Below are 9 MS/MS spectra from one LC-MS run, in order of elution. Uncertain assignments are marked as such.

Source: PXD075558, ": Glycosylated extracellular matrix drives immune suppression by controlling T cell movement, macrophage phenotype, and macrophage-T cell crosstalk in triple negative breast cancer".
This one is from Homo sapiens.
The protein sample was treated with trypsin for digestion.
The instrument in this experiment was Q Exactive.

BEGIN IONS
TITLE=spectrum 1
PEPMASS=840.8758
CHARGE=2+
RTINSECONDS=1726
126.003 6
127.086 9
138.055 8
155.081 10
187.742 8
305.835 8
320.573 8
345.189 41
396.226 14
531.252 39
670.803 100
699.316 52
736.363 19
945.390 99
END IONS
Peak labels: 345.19 y3 +P(ox)GR, 531.25 y5 +GE, 945.39 y9, 670.80 y13++, 699.32 y14++ +G, 155.08 b2 +GP, 736.36 b8, 127.09 a2, 396.23 internal PP(ox)GK
Top hit: GPEGPP(ox)GKP(ox)GEDGEP(ox)GR
Est. probability: 35%
Next best: none of these (65%)

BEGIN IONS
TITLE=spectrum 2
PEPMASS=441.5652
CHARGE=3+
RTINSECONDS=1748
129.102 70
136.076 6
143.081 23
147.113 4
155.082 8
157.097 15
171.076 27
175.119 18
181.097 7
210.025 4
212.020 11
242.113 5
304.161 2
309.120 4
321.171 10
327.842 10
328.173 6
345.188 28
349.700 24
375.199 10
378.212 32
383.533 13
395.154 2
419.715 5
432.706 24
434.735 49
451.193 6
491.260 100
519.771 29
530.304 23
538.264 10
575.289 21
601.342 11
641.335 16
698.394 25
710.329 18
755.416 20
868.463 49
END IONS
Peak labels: 175.12 y1 +R, 345.19 y3 +P(ox)G, 530.30 y5 +GK, 601.34 y6 +A, 698.39 y7 +P, 349.70 y7++, 755.42 y8 +G, 378.21 y8++, 868.46 y9 +P(ox), 434.74 y9++, 491.26 y10++ +P(ox), 519.77 y11++ +G, 157.10 b2 +GV, 575.29 y12-NH3++, 129.10 a2, 143.08 internal GP(ox)-CO, 155.08 internal GP, 171.08 internal GP(ox)
Top hit: GVQGP(ox)P(ox)GPAGKP(ox)GR
Est. probability: 75%
Next best: none of these (25%)

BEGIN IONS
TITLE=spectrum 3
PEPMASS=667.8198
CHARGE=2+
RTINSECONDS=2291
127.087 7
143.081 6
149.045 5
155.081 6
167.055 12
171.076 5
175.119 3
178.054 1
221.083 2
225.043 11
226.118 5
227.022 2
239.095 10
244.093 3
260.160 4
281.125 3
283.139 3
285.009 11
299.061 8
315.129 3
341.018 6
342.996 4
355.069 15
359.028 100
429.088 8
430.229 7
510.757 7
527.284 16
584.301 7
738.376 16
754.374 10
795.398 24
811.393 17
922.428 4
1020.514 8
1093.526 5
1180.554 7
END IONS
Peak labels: 260.16 y2 +P(ox)K, 430.23 y4 +P(ox)G, 527.28 y5 +P, 584.30 y6 +G, 754.37 y8 +P(ox)G, 811.39 y9 +G, 1093.53 y12 +GPQ, 1180.55 y13 +S, 155.08 b2 +GP, 922.43 y10-NH3, 281.13 b4-H2O, 127.09 a2, 283.14 internal GPQ
Top hit: GPSGPQGP(ox)GGPP(ox)GP(ox)K
Est. probability: 55%
Next best: none of these (45%)

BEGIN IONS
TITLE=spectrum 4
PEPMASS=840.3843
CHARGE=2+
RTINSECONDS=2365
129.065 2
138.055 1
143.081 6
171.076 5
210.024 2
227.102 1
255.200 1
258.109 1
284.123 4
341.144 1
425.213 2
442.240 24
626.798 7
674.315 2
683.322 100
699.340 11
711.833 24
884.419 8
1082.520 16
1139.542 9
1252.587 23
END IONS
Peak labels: 442.24 y4, 699.34 y7 +AGE, 884.42 y9 +GQ, 1082.52 y11 +PT, 1139.54 y12 +G, 1252.59 y13 +P(ox), 626.80 y13++, 683.32 y14++ +P(ox), 711.83 y15++ +G, 129.07 b2 +GA, 258.11 b3 +E, 425.21 y4-NH3, 674.32 y14-H2O++, 143.08 internal GP(ox)-CO, 171.08 internal GP(ox), 227.10 internal P(ox)P(ox), 284.12 internal GP(ox)P(ox), 341.14 internal GP(ox)P(ox)G
Top hit: GAEGP(ox)P(ox)GPTGQAGEP(ox)GPR
Est. probability: 70%
Next best: none of these (30%)

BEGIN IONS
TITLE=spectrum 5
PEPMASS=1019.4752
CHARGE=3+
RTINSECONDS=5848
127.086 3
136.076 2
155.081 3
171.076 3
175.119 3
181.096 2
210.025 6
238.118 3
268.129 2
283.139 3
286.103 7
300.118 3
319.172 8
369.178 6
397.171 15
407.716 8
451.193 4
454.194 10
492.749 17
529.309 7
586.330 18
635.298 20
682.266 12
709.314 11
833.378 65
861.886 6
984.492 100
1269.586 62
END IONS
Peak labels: 175.12 y1 +R, 319.17 y3 +GS, 529.31 y5 +PI, 586.33 y6 +G, 407.72 y8++ +PM, 984.49 y10 +P(ox)G, 492.75 y10++, 1269.59 y13 +P(ox)GD, 635.30 y13++, 833.38 y17++, 861.89 y18++ +G, 155.08 b2 +GP, 283.14 b3 +Q, 127.09 a2, 171.08 internal P(ox)G, 268.13 internal GPP(ox), 286.10 internal P(ox)GD, 300.12 internal P(ox)GE, 369.18 internal TGPP(ox), 397.17 internal PP(ox)GE
Top hit: GPQGLQGQQGGAGPTGPP(ox)GEP(ox)GDP(ox)GPMGPIGSR
Est. probability: 35%
Next best: none of these (65%)

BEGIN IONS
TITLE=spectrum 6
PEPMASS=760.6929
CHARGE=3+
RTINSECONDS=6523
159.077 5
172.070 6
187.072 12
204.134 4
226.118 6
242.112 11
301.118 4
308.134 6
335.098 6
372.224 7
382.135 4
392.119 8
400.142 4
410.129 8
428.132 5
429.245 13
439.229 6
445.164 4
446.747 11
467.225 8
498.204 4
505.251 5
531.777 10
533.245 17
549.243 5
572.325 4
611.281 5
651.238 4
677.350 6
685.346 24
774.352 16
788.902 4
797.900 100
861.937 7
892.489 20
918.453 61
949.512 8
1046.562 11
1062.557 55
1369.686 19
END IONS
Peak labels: 204.13 y2 +GK, 372.22 y4 +PA, 429.25 y5 +G, 892.49 y10, 446.75 y10++, 949.51 y11 +G, 1062.56 y12 +P(ox), 531.78 y12++, 1369.69 y15 +P(ox)GH, 685.35 y15++, 797.90 y18++ +PGA, 861.94 y20++ +GA, 918.45 y21++ +P(ox), 187.07 b2 +GE, 445.16 b5 +NGS, 159.08 a2, 172.07 internal NG, 226.12 internal GAP, 242.11 internal P(ox)GA, 308.13 internal P(ox)GH, 467.23 internal P(ox)GAPGA, 533.25 internal PGAP(ox)GH
Top hit: GENGSP(ox)GAPGAP(ox)GHP(ox)GPP(ox)GPVGPAGK
Est. probability: 35%
Next best: none of these (65%)

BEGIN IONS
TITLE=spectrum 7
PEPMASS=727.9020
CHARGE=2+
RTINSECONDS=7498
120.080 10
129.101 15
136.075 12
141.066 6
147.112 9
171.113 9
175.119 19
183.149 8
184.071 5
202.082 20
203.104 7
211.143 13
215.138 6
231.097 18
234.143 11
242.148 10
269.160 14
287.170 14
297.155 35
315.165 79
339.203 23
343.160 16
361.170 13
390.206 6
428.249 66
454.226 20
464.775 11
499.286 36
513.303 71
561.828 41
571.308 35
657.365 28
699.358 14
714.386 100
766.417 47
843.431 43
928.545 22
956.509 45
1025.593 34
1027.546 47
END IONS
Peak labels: 175.12 y1 +R, 390.21 y3 +SQ, 657.37 y6 +PGL, 714.39 y7 +G, 843.43 y8 +E, 956.51 y9 +L, 1027.55 y10 +A, 202.08 b2 +(carb)-GT, 315.17 b3 +L, 428.25 b4 +L, 499.29 b5 +A, 184.07 b2-H2O, 297.16 b3-H2O, 287.17 a3, 171.11 internal GL, 215.14 internal TL
Top hit: (carb)-GTLLALEGPGLSQR
Est. probability: 90%
Calculated monoisotopic mass: 1453.7889 Da | Backbone bonds with an ion: 9 of 13 | Taxon: Homo sapiens

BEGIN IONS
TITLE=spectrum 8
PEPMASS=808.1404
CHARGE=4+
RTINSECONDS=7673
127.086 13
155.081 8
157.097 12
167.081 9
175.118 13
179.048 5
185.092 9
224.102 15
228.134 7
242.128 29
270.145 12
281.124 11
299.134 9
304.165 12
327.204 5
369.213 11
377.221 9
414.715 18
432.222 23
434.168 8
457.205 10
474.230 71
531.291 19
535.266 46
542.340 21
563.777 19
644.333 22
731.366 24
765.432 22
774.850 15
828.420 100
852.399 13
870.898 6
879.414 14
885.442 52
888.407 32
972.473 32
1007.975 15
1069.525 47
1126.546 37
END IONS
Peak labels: 175.12 y1 +R, 474.23 y4 +P(ox)GE, 644.33 y6 +GL, 731.37 y7 +S, 828.42 y8 +P, 414.72 y8++, 885.44 y9 +G, 972.47 y10 +S, 1069.53 y11 +P, 535.27 y11++, 1126.55 y12 +G, 563.78 y12++, 155.08 b2 +GP, 299.13 b4 +SG, 774.85 b17++, 888.41 b20++ +VGA, 457.21 y4-NH3, 224.10 b3-H2O, 281.12 b4-H2O, 879.41 b20-H2O++, 1007.98 b23-H2O++, 127.09 a2, 157.10 internal GV, 167.08 internal PS-H2O, 185.09 internal PS, 228.13 internal VGA, 270.15 internal P(ox)GV, 327.20 internal VVGA, 369.21 internal P(ox)GVV
Top hit: GPSGP(ox)P(ox)GPDGNKGEP(ox)GVVGAVGTAGPSGPSGLP(ox)GER
Est. probability: 20%
Next best: GPSGPP(ox)GP(ox)DGNKGEP(ox)GVVGAVGTAGPSGPSGLP(ox)GER (20%); none of these (60%)

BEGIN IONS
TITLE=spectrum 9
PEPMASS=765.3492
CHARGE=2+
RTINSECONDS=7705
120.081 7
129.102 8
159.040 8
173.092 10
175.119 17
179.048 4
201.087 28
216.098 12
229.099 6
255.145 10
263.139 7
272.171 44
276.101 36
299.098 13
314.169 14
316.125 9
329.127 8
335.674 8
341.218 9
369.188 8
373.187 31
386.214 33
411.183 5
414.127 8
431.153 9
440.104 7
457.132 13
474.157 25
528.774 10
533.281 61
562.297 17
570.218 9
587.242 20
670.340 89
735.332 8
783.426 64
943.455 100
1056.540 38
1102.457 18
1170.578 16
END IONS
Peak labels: 175.12 y1 +R, 272.17 y2 +P, 386.21 y3 +N, 533.28 y4 +F, 670.34 y5 +H, 783.43 y6 +L, 943.46 y7 +C(cam), 1056.54 y8 +L, 528.77 y8++, 1170.58 y9 +N, 159.04 b1 +(carb)-D, 474.16 b4 +SNN, 587.24 b5 +L, 255.15 y2-NH3, 369.19 y3-NH3, 457.13 b4-NH3, 570.22 b5-NH3, 316.13 internal SNN, 411.18 internal C(cam)LH, 120.08 imm(F)
Top hit: (carb)-DSNNLC(cam)LHFNPR
Est. probability: 85%
Next best: none of these (15%)
Calculated monoisotopic mass: 1528.6841 Da | Backbone bonds with an ion: 10 of 11 | Taxon: Homo sapiens